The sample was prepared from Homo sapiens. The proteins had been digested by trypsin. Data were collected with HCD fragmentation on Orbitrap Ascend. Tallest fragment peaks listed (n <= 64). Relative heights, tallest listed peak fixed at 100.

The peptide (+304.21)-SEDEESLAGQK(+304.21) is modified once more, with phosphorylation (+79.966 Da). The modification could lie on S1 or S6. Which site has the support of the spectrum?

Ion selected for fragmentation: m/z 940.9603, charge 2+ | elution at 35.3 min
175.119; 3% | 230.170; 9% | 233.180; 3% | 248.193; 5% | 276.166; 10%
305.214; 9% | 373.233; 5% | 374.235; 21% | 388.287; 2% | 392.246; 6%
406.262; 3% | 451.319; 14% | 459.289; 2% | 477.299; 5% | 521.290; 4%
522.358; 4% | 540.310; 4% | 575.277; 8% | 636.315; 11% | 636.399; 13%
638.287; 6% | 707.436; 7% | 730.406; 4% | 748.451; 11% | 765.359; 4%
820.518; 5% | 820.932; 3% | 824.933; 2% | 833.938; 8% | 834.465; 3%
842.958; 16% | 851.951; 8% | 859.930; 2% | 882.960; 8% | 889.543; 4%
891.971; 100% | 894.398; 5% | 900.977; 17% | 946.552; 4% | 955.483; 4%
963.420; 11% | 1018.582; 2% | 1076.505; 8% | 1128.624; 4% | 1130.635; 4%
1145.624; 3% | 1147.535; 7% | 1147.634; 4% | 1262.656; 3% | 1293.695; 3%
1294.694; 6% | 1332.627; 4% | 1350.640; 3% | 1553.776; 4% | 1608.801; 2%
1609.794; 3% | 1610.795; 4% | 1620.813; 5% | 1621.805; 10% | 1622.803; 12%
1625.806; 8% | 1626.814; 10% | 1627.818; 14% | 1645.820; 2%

The position is S6, as in (+304.21)-SEDEES(+79.97)LAGQK(+304.21). A modification at S6 accounts for b1 at 392.246, b3 at 636.315 and b5 at 894.398, whereas one at S1 does not.

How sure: 99%
Fragment ions: {"tag ion": 305.214, "b1": 392.246, "y1": 451.319, "b2": 521.290, "b3": 636.315, "y3": 636.399, "y4": 707.436, "b4": 765.359, "y5": 820.518, "y6-H3PO4": 889.543, "prec-H3PO4++": 891.971, "b5": 894.398, "b6-H3PO4": 963.420, "y7-H3PO4": 1018.582, "b7-H3PO4": 1076.505, "b8-H3PO4": 1147.535, "y8-H3PO4": 1147.634, "y9-H3PO4": 1262.656, "b10-H3PO4": 1332.627}